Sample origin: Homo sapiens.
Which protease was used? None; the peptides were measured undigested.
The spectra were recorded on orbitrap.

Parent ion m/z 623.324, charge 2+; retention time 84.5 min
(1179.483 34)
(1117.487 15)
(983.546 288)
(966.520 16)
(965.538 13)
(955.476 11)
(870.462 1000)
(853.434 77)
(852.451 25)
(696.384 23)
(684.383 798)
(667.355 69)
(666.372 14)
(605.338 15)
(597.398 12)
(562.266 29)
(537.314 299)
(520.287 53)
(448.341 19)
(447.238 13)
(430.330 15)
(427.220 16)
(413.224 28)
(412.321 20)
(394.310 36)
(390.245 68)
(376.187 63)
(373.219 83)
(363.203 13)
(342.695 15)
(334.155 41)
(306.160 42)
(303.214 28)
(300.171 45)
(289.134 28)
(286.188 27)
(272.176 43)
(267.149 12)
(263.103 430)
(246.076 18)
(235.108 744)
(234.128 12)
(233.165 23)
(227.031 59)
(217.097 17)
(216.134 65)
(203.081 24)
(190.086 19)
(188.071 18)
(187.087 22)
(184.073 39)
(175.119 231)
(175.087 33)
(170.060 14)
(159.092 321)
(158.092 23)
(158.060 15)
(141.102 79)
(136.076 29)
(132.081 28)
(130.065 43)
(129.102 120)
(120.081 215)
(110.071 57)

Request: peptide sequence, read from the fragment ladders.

The precursor ion at m/z 623.324 carries charge 2+, so its neutral mass is 1244.633 Da.

y ions, from the C-terminus, starting at water plus a proton (19.018):
y1 175.119: +156.101 = R
y2 303.214: +128.095 = K
y3 390.245: +87.031 = S
y4 537.314: +147.069 = F
y5 684.383: +147.069 = F
y6 870.462: +186.079 = W
y7 983.546: +113.084 = L/I
Beyond the last y ion, up to the whole peptide (MH+): 262.09 = a mass that would fit D + F, or M + M

b ions in order from the N-terminus, measured from a proton (1.007):
b2 263.103: +262.096 = a mass that would fit D + F, or M + M
b3 376.187: +113.084 = L/I
b4 562.266: +186.079 = W

Partial sequence: <gap 262.096>LWFFSKR. Leu and Ile weigh the same, so both are written L.

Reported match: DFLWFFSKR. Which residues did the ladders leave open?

The gap of 262.096 is DF, calculated 262.095.
Its calculated mass is 1244.634 Da, and the precursor gives 1244.633.

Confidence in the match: 99%
Peak assignments:
* 175.119 = y1
* 303.214 = y2
* 390.245 = y3
* 537.314 = y4
* 684.383 = y5
* 342.695 = y5++
* 870.462 = y6
* 983.546 = y7
* 263.103 = b2
* 376.187 = b3
* 562.266 = b4
* 158.092 = y1-NH3
* 286.188 = y2-NH3
* 373.219 = y3-NH3
* 520.287 = y4-NH3
* 666.372 = y5-H2O
* 667.355 = y5-NH3
* 852.451 = y6-H2O
* 853.434 = y6-NH3
* 427.220 = y6-NH3++
* 965.538 = y7-H2O
* 966.520 = y7-NH3
* 235.108 = a2
* 216.134 = int(SK)
* 272.176 = int(LW-CO)
* 300.171 = int(LW)
* 306.160 = int(WF-CO)
* 334.155 = int(WF)
* 363.203 = int(FSK)
* 447.238 = int(FLW)
* 120.081 = imm F
* 159.092 = imm W